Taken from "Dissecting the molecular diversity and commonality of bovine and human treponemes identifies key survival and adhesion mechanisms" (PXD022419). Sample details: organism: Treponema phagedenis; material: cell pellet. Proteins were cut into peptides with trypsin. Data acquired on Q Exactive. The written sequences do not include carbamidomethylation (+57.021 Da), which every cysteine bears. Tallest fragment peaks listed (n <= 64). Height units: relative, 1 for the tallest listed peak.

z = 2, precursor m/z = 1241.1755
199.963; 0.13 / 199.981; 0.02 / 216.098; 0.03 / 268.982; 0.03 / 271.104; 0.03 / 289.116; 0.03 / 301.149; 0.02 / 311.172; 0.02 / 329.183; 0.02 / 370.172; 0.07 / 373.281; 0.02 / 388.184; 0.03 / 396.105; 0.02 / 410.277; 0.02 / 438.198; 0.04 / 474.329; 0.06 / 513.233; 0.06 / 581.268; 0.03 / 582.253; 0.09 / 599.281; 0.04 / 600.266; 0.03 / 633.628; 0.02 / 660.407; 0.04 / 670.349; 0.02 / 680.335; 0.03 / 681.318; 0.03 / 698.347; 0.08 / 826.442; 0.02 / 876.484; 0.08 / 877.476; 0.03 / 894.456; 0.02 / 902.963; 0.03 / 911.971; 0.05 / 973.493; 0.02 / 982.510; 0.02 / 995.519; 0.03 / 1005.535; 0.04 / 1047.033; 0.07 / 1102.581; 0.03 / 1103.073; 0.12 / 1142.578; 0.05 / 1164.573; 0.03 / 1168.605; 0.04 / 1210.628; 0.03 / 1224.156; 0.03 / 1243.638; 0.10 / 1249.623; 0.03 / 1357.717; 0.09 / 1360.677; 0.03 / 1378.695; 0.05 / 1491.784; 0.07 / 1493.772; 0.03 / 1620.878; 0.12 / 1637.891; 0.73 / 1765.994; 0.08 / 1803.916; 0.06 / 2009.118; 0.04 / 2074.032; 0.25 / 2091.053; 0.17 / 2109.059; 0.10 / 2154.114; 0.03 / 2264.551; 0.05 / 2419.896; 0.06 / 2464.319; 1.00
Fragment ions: 1637.89 (y14); 2091.05 (b20-H2O); 1620.88 (y14-NH3); 1103.07 (b21-NH3++); 1243.64 (y10); 2109.06 (b20); 876.48 (y7); 698.35 (b8-H2O); 1765.99 (y15); 513.23 (b6-NH3); 1803.92 (b18-H2O); 474.33 (y4); 1142.58 (y9); 1005.54 (y8); 2009.12 (y18); 599.28 (b7-H2O); 660.41 (y5); 216.10 (b2); 600.27 (b7-NH3); 1102.58 (b21-H2O++); 289.12 (int. SGGS); 995.52 (b11-NH3); 902.96 (b18-NH3++); 311.17 (b3-H2O); 301.15 (int. GGSV); 826.44 (b9-H2O); 410.28 (int. KPAL); 329.18 (b3); 670.35 (y11-NH3++); 373.28 (y3)
Possible identities: {"QSISGGSVKPALLTHESEWTLLK": "confident"}
Modifications: none
Chemical formula: C111H181N29O35
Mass error: +3.6 ppm
Protein match: Arginine--tRNA ligase (argS, A0AAE6IVN8)
Stretches of unproven order: Q1-S2, S4-G5, G6-V8, P10-L13, S17-E18, L21-K23